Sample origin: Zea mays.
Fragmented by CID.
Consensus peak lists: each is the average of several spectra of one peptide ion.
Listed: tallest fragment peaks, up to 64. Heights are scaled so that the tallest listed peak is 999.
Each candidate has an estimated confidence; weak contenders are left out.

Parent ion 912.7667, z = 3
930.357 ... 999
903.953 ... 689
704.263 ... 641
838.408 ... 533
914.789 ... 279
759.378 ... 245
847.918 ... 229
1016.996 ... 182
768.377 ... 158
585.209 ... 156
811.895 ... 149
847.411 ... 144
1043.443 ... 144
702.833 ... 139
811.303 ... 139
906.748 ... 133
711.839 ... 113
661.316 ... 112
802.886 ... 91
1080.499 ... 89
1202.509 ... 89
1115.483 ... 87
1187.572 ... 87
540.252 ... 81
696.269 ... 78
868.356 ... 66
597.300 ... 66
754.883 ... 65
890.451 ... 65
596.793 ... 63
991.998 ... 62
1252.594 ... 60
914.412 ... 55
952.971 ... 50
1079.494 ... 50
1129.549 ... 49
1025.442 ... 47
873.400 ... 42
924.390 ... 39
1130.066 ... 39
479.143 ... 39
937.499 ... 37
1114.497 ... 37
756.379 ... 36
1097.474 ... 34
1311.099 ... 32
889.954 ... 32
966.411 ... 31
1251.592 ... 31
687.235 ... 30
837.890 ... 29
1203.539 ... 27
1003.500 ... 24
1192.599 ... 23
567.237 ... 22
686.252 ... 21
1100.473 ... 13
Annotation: [(704.26, "y6"), (930.36, "y8 +PE"), (1043.44, "y9 +I"), (966.41, "b9"), (1079.49, "b10 +I"), (540.25, "b10++"), (1192.60, "b11 +L"), (596.79, "b11++"), (661.32, "b12++ +E"), (711.84, "b13++ +T"), (768.38, "b14++ +L"), (811.90, "b15++ +S"), (847.41, "b16++ +A"), (903.95, "b17++ +I"), (1017.00, "b19++ +PE"), (1129.55, "b21++ +PQ"), (1251.59, "b23++ +DE"), (686.25, "y6-H2O"), (687.24, "y6-NH3"), (1025.44, "y9-H2O"), (702.83, "b13-H2O++"), (759.38, "b14-H2O++"), (802.89, "b15-H2O++"), (838.41, "b16-H2O++"), (906.75, "p-H2O+++"), (567.24, "int. PEPQD"), (585.21, "int. PQDED"), (696.27, "int. PEPQDE"), (597.30, "b11++ M+1"), (847.92, "b16++ M+1"), (1130.07, "b21++ M+1")]
Interpretation: AMASHHSMIILETLSAIPEPQDEDT [firm, 99%]
Modified residues: none | Molecular formula: C116H186N30O42S2 | Explained intensity: 77%